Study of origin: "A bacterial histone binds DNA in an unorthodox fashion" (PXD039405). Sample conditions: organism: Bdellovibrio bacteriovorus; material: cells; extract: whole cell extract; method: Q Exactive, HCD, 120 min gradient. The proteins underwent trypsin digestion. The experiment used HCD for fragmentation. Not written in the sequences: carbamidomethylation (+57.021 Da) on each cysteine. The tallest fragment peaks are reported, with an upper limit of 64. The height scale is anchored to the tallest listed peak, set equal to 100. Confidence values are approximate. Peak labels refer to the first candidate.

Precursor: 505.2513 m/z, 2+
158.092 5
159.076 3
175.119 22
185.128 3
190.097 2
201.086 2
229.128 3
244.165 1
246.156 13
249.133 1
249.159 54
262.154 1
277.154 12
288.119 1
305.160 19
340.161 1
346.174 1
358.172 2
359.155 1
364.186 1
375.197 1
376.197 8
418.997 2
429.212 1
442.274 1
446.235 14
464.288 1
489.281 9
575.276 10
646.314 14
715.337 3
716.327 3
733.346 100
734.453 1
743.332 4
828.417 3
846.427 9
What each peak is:
  175.119 y1 +R
  246.156 y2 +A
  375.197 y3 +E
  446.235 y4 +A
  575.276 y5 +E
  646.314 y6 +A
  733.346 y7 +S
  846.427 y8 +L
  277.154 b2 +YL
  364.186 b3 +S
  158.092 y1-NH3
  229.128 y2-NH3
  358.172 y3-NH3
  429.212 y4-NH3
  715.337 y7-H2O
  828.417 y8-H2O
  346.174 b3-H2O
  249.159 a2
  159.076 int. SA
  201.086 int. AE
  288.119 int. SAE
  359.155 int. SAEA
Likeliest peptide: YLSAEAEAR (confidence 99%)
Formula: C43H68N12O16
Error: +0.4 ppm
Bonds covered: 8 of 8
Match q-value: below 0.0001
Protein: D-glycero-beta-D-manno-heptose-7-phosphate kinase (B9G79_14855, A0A1Z3NBA1)
Protein positions: 143-151
Neutral mass: 1008.488 Da